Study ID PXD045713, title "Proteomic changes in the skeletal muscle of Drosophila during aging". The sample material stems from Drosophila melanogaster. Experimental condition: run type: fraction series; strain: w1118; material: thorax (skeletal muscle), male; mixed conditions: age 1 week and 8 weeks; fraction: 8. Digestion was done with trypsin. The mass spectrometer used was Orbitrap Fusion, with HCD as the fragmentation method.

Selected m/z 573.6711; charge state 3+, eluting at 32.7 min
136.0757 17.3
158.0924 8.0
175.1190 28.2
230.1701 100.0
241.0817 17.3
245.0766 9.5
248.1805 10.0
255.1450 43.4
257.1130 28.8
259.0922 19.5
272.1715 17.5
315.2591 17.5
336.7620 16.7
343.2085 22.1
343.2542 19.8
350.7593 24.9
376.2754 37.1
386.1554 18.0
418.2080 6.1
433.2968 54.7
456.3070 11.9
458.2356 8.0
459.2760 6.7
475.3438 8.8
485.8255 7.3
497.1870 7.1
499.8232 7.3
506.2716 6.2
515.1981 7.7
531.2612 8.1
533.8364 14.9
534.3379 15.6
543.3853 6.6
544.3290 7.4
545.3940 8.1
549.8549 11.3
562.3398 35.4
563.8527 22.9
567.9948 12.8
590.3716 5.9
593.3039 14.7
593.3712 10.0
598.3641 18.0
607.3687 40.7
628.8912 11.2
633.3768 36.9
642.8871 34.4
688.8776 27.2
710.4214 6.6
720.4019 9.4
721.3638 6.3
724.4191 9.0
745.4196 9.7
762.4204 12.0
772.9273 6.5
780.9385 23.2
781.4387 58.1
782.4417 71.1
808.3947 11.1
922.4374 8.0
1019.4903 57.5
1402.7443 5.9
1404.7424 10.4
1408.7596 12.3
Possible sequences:
  (tmt)-IK(tmt)PNSQSAYPR, 0.99
Mods: a TMT 6/10/11-plex tag on the N-terminus and a TMT 6/10/11-plex tag on K2 | Molecular formula: C71[13C]8H129N19[15N]2O21 | Cleavages seen: 10 of 10 | Protein: RNA-binding protein 4F (Rnp4F, Q9W4D2) | Neutral mass: 1717.991 Da | Residues the ladder does not order: none
Assigned peaks:
whole tag 230.1701
y9+ 1019.4903
y2-NH3+ 255.1450
b7++ 607.3687
b8++ 642.8871
y1+ 175.1190
y10++ 688.8776
b2++ 350.7593
b6++ 563.8527
b1+ 343.2542
b7-H2O++ 598.3641
y2+ 272.1715
a1+ 315.2591
imm Y 136.0757
y5+ 593.3039
precursor-NH3+++ 567.9948
b4++ 456.3070
y7+ 808.3947
b9++ 724.4191
y1-NH3+ 158.0924
y8+ 922.4374
b5++ 499.8232
y6+ 721.3638
y4+ 506.2716
y3-NH3+ 418.2080